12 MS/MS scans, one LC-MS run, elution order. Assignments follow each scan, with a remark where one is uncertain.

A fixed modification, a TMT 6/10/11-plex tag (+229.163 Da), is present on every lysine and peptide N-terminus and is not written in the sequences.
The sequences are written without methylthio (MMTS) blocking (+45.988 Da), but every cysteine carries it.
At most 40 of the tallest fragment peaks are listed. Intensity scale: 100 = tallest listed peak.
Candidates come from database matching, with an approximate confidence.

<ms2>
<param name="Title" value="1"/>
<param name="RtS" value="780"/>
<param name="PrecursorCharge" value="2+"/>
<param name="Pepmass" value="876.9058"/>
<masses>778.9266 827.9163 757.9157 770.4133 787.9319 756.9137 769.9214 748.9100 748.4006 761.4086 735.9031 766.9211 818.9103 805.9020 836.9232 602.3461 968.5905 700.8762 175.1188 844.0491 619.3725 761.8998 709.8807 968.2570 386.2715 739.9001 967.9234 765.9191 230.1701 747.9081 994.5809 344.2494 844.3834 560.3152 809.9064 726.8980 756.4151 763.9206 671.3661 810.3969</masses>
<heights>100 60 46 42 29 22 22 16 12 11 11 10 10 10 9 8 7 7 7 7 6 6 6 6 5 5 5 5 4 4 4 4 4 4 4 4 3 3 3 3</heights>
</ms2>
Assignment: RSES(+79.97)RTS(+79.97)LGSQR 0.40 or RSES(+79.97)RT(+79.97)SLGSQR 0.20 or RSESRT(+79.97)S(+79.97)LGSQR 0.10 or RS(+79.97)ESRTS(+79.97)LGSQR 0.05
The doubt is over which residue is modified.
Peak annotations, assuming the first: 175.1188 (y1), 230.1701 (intact tag), 386.2715 (b1), 560.3152 (y5), 602.3461 (b3), 671.3661 (b4-H3PO4), 827.9163 (p-H3PO4++)

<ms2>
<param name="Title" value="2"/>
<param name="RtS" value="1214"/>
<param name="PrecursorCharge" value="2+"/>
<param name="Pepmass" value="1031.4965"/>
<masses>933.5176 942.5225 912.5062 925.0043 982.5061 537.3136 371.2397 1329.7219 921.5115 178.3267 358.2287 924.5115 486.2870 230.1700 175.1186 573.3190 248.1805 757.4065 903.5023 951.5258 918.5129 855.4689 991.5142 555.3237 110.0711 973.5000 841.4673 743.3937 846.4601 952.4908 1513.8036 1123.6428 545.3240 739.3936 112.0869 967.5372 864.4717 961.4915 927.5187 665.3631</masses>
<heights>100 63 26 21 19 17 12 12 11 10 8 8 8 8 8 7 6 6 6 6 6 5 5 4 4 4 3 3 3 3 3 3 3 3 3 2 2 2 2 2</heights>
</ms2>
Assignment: QQSPSPIRHS(+79.97)PS(+79.97)PVR 0.99
Peak annotations: 110.0711 (immonium H), 112.0869 (immonium R-NH3), 175.1186 (y1), 230.1700 (intact tag), 358.2287 (b1), 371.2397 (y3), 486.2870 (b2), 537.3136 (y5-H3PO4), 545.3240 (a3), 573.3190 (b3), 665.3631 (b10-H3PO4++), 739.3936 (b5-H2O), 757.4065 (b5), 967.5372 (b7), 982.5061 (p-H3PO4++), 1123.6428 (b8), 1329.7219 (b10-H3PO4)

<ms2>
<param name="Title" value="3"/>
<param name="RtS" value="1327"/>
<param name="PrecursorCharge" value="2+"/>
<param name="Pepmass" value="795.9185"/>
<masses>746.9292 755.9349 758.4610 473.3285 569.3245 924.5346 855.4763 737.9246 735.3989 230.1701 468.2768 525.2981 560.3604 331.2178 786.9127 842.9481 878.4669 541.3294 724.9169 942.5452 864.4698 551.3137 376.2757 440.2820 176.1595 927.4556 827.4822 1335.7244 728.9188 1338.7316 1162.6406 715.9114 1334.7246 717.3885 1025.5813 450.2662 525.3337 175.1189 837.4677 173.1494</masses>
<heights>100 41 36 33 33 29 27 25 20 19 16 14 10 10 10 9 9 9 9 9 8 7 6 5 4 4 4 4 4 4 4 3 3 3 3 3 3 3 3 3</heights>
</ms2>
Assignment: THTPS(+79.97)PTSPK 0.99
Peak annotations: 230.1701 (intact tag), 331.2178 (b1), 376.2757 (y1), 440.2820 (a2), 450.2662 (b2-H2O), 468.2768 (b2), 473.3285 (y2), 541.3294 (a3), 551.3137 (b3-H2O), 560.3604 (y3), 569.3245 (b3), 735.3989 (b5-H3PO4), 746.9292 (p-H3PO4++), 758.4610 (y5), 786.9127 (p-H2O++), 827.4822 (y6-H3PO4), 924.5346 (y7-H3PO4), 1025.5813 (y8-H3PO4), 1162.6406 (y9-H3PO4)

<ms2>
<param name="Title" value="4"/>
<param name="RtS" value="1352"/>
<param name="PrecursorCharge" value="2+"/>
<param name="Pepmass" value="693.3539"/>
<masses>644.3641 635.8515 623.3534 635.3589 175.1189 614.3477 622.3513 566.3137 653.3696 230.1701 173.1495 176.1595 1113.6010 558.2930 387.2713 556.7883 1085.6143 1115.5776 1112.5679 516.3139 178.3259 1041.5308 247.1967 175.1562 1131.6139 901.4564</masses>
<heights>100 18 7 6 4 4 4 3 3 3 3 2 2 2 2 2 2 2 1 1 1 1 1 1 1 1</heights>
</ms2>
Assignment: S(+79.97)TSREELVR 0.50 or STS(+79.97)REELVR 0.20 or ST(+79.97)SREELVR 0.15
The doubt is over which residue is modified.
Peak annotations, assuming the first: 175.1189 (y1), 230.1701 (intact tag), 387.2713 (y3), 516.3139 (y4), 644.3641 (p-H3PO4++), 901.4564 (b6-H3PO4), 1113.6010 (b8-H3PO4)

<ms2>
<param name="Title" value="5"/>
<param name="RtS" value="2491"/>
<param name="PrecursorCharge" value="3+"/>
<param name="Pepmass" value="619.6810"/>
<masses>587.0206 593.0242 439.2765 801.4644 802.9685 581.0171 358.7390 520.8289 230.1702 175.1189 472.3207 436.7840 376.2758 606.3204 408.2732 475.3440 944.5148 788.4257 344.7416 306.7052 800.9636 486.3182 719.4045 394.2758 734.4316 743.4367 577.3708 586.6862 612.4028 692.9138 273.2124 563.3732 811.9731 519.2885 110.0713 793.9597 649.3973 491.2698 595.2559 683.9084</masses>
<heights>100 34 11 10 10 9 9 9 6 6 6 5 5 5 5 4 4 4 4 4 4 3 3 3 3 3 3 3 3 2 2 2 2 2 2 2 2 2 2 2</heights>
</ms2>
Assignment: KEVGVS(+79.97)ISGSTVR 0.99
Peak annotations: 175.1189 (y1), 230.1702 (intact tag), 358.7390 (b2++), 408.2732 (b3++), 436.7840 (b4++), 486.3182 (b5++), 519.2885 (y5), 520.8289 (b6-H3PO4++), 577.3708 (b7-H3PO4++), 587.0206 (p-H3PO4+++), 606.3204 (y6), 649.3973 (b9-H3PO4++), 692.9138 (b10-H3PO4++), 719.4045 (y7), 743.4367 (b11-H3PO4++), 788.4257 (y8-H3PO4), 944.5148 (y10-H3PO4)

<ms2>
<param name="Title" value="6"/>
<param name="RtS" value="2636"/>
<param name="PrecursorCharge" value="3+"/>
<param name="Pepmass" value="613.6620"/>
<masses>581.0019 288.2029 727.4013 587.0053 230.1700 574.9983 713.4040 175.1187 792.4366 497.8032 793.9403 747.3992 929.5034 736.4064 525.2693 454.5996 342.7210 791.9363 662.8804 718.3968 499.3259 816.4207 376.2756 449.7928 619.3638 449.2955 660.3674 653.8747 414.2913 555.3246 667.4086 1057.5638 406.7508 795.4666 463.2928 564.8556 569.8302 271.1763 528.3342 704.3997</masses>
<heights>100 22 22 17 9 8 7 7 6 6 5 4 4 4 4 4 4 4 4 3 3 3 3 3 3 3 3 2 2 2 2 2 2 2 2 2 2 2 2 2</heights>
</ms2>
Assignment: ALNRQLS(+79.97)SGVSEIR 0.99
Peak annotations: 175.1187 (y1), 230.1700 (intact tag), 271.1763 (y2-NH3), 288.2029 (y2), 342.7210 (b4++), 406.7508 (b5++), 414.2913 (b2), 463.2928 (b6++), 497.8032 (b7-H3PO4++), 528.3342 (b3), 569.8302 (b9-H3PO4++), 581.0019 (p-H3PO4+++), 619.3638 (b10-H3PO4++), 660.3674 (y6), 662.8804 (b11-H3PO4++), 667.4086 (b4-NH3), 727.4013 (b12-H3PO4++), 747.3992 (y7), 795.4666 (b5-NH3), 816.4207 (y8-H3PO4), 929.5034 (y9-H3PO4), 1057.5638 (y10-H3PO4)

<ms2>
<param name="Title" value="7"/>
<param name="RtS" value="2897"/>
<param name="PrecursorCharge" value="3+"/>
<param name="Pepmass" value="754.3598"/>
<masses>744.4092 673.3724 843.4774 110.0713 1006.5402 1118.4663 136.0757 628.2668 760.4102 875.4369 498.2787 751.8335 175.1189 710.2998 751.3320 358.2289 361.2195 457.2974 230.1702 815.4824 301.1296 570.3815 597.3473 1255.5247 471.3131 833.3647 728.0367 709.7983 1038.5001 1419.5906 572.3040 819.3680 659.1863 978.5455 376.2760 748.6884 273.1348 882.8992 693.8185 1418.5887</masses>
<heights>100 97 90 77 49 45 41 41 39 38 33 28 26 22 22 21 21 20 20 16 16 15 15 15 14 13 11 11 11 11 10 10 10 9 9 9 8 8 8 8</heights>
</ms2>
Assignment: QLSDAVYHY(+79.97)DYVHSVR 0.99
Peak annotations: 110.0713 (immonium H), 136.0757 (immonium Y), 175.1189 (y1), 230.1702 (intact tag), 273.1348 (int(YH-CO)), 301.1296 (int(YH)), 358.2289 (b1), 361.2195 (y3), 471.3131 (b2), 498.2787 (y4), 572.3040 (b8++), 597.3473 (y5), 628.2668 (y9++), 659.1863 (int(YHY(+79.97)D)), 673.3724 (b4), 693.8185 (b9++), 709.7983 (y10++), 744.4092 (b5), 748.6884 (p-NH3+++), 751.3320 (b10++), 751.8335 (b10++ isotope), 760.4102 (y6), 815.4824 (a6), 843.4774 (b6), 875.4369 (y7), 978.5455 (a7), 1006.5402 (b7), 1118.4663 (y8), 1255.5247 (y9), 1418.5887 (y10), 1419.5906 (y10 isotope)

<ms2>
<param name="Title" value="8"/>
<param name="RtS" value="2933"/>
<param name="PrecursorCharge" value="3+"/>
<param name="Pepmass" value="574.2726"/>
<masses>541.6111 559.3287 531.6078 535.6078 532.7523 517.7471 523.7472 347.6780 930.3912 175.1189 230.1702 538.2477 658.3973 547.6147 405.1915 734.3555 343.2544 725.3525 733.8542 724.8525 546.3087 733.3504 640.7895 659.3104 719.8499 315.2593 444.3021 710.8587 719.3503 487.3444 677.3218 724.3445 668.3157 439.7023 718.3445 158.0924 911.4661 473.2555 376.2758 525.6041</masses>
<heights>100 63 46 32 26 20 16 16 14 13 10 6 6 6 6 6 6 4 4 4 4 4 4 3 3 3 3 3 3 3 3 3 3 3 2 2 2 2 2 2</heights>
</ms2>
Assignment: ITDVSS(+79.97)DRCTIR 0.90 or ITDVS(+79.97)SDRCTIR 0.10
The doubt is over which residue is modified.
Peak annotations, assuming the first: 158.0924 (y1-NH3), 175.1189 (y1), 230.1702 (intact tag), 315.2593 (a1), 343.2544 (b1), 347.6780 (y5++), 405.1915 (y6++), 439.7023 (y7-H3PO4++), 444.3021 (b2), 532.7523 (y9-H3PO4++), 538.2477 (y4), 541.6111 (p-H3PO4+++), 559.3287 (b3), 640.7895 (y11-H3PO4++), 658.3973 (b4), 668.3157 (b10-H3PO4++), 677.3218 (y5-NH3), 724.8525 (b11-H3PO4++), 725.3525 (b11-H3PO4++ isotope)

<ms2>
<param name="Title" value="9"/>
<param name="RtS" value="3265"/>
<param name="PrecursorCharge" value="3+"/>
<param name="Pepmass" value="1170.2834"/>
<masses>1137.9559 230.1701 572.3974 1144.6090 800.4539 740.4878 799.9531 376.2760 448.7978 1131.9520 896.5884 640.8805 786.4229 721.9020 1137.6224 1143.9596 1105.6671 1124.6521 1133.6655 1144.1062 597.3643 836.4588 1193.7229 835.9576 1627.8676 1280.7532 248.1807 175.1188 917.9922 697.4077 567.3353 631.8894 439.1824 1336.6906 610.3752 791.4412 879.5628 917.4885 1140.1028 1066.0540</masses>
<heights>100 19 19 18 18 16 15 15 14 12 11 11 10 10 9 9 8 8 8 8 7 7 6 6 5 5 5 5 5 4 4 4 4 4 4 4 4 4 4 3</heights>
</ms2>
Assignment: RGPARPSLPGAPPDEVYLS(+79.97)DSPAEPAPVK 0.55
Peak annotations: 230.1701 (intact tag), 376.2760 (y1), 439.1824 (int(PPDE)), 572.3974 (y3), 740.4878 (y5), 791.4412 (b14-NH3++), 799.9531 (b14++), 800.4539 (b14++ isotope), 1124.6521 (y9), 1137.6224 (p-H3PO4+++), 1144.1062 (b20-H3PO4++), 1144.6090 (b20-H3PO4++ isotope)

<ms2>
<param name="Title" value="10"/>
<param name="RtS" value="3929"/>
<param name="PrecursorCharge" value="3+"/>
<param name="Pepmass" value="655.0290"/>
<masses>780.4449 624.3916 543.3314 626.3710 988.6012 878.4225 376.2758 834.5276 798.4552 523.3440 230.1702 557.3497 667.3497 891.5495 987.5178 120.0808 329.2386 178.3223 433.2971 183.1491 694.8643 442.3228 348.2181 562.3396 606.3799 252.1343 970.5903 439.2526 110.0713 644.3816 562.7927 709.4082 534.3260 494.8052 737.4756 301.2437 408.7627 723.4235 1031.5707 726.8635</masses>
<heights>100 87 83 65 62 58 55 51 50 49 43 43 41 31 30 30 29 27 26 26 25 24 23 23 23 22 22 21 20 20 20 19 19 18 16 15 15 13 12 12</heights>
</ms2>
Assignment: VLDS(+79.97)PGPPGPITFK 0.99
Peak annotations: 120.0808 (immonium F), 230.1702 (intact tag), 252.1343 (int(PGP)), 301.2437 (a1), 329.2386 (b1), 376.2758 (y1), 408.7627 (y5-H2O++), 442.3228 (b2), 494.8052 (y7++), 523.3440 (y2), 534.3260 (y8-H2O++), 543.3314 (y8++), 557.3497 (b3), 606.3799 (y3-H2O), 624.3916 (y3), 626.3710 (b4-H3PO4), 694.8643 (y11-H2O++), 723.4235 (b5-H3PO4), 737.4756 (y4), 780.4449 (b6-H3PO4), 834.5276 (y5), 878.4225 (b6), 891.5495 (y6), 970.5903 (y7-H2O), 988.6012 (y7), 1031.5707 (b9-H3PO4)

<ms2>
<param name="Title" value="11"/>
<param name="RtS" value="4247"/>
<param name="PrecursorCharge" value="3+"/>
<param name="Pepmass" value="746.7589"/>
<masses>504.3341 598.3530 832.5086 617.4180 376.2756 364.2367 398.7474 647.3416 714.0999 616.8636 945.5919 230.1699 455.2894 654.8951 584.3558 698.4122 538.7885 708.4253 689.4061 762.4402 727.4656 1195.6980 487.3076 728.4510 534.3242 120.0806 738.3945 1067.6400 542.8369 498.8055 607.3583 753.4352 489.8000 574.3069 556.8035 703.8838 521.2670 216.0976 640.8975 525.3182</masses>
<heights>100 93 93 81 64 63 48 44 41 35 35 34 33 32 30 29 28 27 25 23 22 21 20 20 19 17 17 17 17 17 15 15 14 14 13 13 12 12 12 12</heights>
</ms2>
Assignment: IRIDS(+79.97)LSAQLSQLQK 0.98
Peak annotations: 216.0976 (int(SQ)), 230.1699 (intact tag), 364.2367 (b4++), 376.2756 (y1), 398.7474 (b5-H3PO4++), 455.2894 (b6-H3PO4++), 487.3076 (y2-NH3), 498.8055 (b7-H3PO4++), 504.3341 (y2), 534.3242 (b8-H3PO4++), 538.7885 (b7-H2O++), 574.3069 (b8-H2O++), 598.3530 (b9-H3PO4++), 607.3583 (y9-H2O++), 617.4180 (y3), 647.3416 (b9++), 654.8951 (b10-H3PO4++), 698.4122 (b11-H3PO4++), 703.8838 (b10++), 714.0999 (p-H3PO4+++), 727.4656 (b4), 728.4510 (y4-NH3), 738.3945 (b11-H2O++), 762.4402 (b12-H3PO4++), 832.5086 (y5), 945.5919 (y6), 1067.6400 (b8-H3PO4), 1195.6980 (b9-H3PO4)

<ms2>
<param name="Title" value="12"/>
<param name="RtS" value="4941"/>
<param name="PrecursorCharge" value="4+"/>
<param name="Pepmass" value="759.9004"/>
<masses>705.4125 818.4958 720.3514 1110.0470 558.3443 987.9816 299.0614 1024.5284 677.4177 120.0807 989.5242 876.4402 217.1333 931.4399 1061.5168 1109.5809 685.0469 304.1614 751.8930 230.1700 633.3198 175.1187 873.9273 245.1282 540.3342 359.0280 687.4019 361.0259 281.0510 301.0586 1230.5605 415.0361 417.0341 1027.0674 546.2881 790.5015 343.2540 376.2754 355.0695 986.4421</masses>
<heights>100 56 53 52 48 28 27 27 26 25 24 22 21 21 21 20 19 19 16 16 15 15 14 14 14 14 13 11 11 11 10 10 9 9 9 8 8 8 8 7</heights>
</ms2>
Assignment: IAGSFLPFLDEDRLEDLGVSSLEER 0.99
Peak annotations: 120.0807 (immonium F), 175.1187 (y1), 217.1333 (int(PF-CO)), 230.1700 (intact tag), 245.1282 (int(PF)), 304.1614 (y2), 343.2540 (b1), 540.3342 (b4-H2O), 546.2881 (y4), 558.3443 (b4), 633.3198 (y5), 677.4177 (a5), 687.4019 (b5-H2O), 705.4125 (b5), 720.3514 (y6), 751.8930 (y13++), 790.5015 (a6), 818.4958 (b6), 873.9273 (y15++), 876.4402 (y8), 931.4399 (y16++), 987.9816 (y17++), 989.5242 (y9), 1024.5284 (b16++), 1061.5168 (y18++), 1109.5809 (b18++), 1110.0470 (y19++)

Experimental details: Source organism: Mus musculus. Protease for the digest: trypsin. The mass spectrometer was Orbitrap Fusion Lumos.